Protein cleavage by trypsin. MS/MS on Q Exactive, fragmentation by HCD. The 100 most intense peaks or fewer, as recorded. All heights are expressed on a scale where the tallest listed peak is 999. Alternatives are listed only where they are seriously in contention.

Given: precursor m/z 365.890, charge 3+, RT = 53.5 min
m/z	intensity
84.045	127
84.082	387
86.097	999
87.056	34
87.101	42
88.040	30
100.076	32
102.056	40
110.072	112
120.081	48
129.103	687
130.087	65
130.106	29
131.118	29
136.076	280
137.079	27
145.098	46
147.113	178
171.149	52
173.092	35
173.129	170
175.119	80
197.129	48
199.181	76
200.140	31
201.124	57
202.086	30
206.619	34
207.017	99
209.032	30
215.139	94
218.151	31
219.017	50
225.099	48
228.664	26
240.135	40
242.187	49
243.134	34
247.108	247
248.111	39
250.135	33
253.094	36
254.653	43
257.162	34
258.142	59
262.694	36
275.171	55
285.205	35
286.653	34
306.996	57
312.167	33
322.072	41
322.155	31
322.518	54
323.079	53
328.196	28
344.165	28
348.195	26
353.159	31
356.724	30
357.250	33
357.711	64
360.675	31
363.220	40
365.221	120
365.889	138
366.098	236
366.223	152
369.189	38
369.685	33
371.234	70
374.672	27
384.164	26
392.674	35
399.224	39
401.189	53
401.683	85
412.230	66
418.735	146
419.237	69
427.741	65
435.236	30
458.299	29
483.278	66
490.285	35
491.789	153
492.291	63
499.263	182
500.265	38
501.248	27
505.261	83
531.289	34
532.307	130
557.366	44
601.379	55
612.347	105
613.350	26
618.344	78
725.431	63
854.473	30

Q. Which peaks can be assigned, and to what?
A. y1 147.11, y2 275.17, y3 412.23, y3(2+) 206.62, y4 499.26, y4(2+) 250.14, y5 612.35, y6 725.43, y6(2+) 363.22, y7 854.47, y7(2+) 427.74, y8(2+) 491.79, y8(3+) 328.20, b2 242.19, y1-H2O 129.10, y1-NH3 130.09, y2-H2O 257.16, y2-NH3 258.14, y7-H2O(2+) 418.74, y8-NH3(2+) 483.28, precursor(3+) 365.89, SHQ internal 353.16, Imm-E-H2O 84.05, Imm-K-NH3 84.08, Imm-L/I 86.10, Imm-E 102.06, Imm-H 110.07, Imm-L/I isotope 87.10, y1-H2O isotope 130.11, precursor(3+) isotope 366.22, y7-H2O(2+) isotope 419.24, y8(2+) isotope 492.29, y4 isotope 500.27, y5 isotope 613.35

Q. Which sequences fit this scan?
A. LKELLSHQK - 99%